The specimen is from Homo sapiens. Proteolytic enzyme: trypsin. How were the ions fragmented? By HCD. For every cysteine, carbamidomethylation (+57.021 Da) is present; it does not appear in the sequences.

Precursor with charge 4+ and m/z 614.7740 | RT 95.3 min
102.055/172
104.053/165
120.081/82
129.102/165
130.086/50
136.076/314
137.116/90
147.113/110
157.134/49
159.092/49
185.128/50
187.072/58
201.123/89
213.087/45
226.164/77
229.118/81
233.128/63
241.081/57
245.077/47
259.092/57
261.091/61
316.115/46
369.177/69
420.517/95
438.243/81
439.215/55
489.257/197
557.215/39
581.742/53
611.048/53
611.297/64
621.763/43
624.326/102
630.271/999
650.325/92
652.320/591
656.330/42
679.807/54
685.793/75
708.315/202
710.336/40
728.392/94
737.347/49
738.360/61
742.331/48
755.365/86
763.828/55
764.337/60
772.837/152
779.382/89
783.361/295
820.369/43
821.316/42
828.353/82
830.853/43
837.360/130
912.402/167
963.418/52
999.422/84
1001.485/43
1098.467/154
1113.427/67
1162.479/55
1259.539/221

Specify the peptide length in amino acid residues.
19 amino acid residues.

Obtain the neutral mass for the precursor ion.
2455.067 Da, calculated as (m/z − 1.00728) × 4.

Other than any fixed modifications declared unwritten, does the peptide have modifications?
Negative.

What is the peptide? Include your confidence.
NRAFYMEEGVPYCERDYEK
How sure: secure

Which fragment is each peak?
y1	147.113
y3	439.215
y7	999.422
y8	1162.479
y8^2	581.742
y9	1259.539
y9^2	630.271
y9^3	420.517
y10^2	679.807
y11^2	708.315
y12^2	772.837
y13^2	837.360
b4	489.257
b5	652.320
b6	783.361
b7	912.402
b9	1098.467
y1-18	129.102
y1-17	130.086
y9-17^2	621.763
y12-18^2	763.828
y13-18^2	828.353
a5	624.326
a6	755.365
internal EG	187.072
internal EE-18	241.081
internal EE	259.092
internal ME	261.091
internal EEG	316.115
imm(E)	102.055
imm(M)	104.053
imm(F)	120.081
imm(Y)	136.076

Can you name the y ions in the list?
y1, y3, y7, y8, y9, y10, y11, y12 and y13.

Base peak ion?
Assignment for m/z 630.271: y9^2, i.e. the last 9 residues (PYCERDYEK), charge 2+.

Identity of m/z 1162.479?
m/z 1162.479 is identified as y8, representing the last 8 residues (YCERDYEK), charge 1+.